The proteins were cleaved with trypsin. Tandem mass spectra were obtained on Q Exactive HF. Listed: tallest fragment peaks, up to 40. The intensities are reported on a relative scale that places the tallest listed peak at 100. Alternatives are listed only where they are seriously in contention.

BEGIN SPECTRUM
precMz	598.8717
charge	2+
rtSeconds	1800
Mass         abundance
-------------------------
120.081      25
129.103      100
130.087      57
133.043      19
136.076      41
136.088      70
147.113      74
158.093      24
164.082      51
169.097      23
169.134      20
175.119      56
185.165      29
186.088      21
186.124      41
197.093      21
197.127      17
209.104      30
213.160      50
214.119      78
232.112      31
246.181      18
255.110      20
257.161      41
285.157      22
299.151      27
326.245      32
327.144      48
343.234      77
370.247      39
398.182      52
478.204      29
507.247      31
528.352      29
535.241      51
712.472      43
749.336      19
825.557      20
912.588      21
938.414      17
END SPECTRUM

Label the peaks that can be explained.
y1-H2O: 129.10
b2: 214.12
y3: 343.23
y1: 147.11
y1-NH3: 130.09
y7: 712.47
a2: 186.12
a3: 257.16
internal LAGK: 370.25
y5: 528.35
b3: 285.16
y9: 912.59
b2-NH3: 197.09
y8: 825.56
y2: 246.18

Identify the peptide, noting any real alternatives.
1. VNASLLAGKPVK | near certain, 99%

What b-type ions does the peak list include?
b2 and b3.

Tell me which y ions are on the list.
y1, y2, y3, y5, y7, y8 and y9.